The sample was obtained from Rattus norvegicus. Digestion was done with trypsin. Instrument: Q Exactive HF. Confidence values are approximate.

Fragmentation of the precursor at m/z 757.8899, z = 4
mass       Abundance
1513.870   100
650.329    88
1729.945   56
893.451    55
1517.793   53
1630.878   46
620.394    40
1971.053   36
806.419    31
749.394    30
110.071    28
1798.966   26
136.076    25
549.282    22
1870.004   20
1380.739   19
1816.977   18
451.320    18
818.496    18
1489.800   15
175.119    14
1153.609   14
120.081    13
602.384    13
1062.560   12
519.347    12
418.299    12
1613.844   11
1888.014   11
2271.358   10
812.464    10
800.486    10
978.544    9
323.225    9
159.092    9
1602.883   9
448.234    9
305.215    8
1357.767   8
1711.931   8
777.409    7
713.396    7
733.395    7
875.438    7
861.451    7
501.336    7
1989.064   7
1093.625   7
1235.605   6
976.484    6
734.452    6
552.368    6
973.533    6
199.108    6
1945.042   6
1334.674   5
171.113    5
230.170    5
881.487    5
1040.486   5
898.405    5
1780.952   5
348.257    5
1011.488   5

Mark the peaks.
m/z 110.07: immonium H
m/z 136.08: immonium Y
m/z 171.11: internal TP-CO
m/z 175.12: y1
m/z 199.11: internal TP
m/z 305.22: intact tag
m/z 418.30: b1
m/z 448.23: y3
m/z 501.34: b2-H2O
m/z 519.35: b2
m/z 549.28: y4
m/z 602.38: b3-H2O
m/z 620.39: b3
m/z 650.33: y5
m/z 749.39: y6
m/z 800.49: b5-H2O
m/z 806.42: y7
m/z 818.50: b5
m/z 875.44: y8-H2O
m/z 893.45: y8
m/z 976.48: y9-CH4SO
m/z 1040.49: y9
m/z 1153.61: b8
m/z 1235.61: y12-CH4SO
m/z 1334.67: y13-CH4SO
m/z 1380.74: b10
m/z 1489.80: a11
m/z 1517.79: b11
m/z 1602.88: a12
m/z 1613.84: b12-NH3
m/z 1630.88: b12
m/z 1711.93: b13-H2O
m/z 1729.95: b13
m/z 1798.97: b14-H2O
m/z 1816.98: b14
m/z 1870.00: b15-H2O
m/z 1888.01: b15
m/z 1971.05: b16-H2O
m/z 1989.06: b16

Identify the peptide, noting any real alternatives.
[TMTpro]-LTTPTYGDLNHLVSATM[Oxidation]SGVTTC[Carbamidomethyl]LR
Estimated probability: 99%
Apparently also in the isolation window: [TMTpro]-GFGFVC[Carbamidomethyl]FSSPEEATK[TMTpro] [z=3] - y1 451.32, y2 552.37, b4 713.40, b5 812.46, y5 881.49, y6 978.54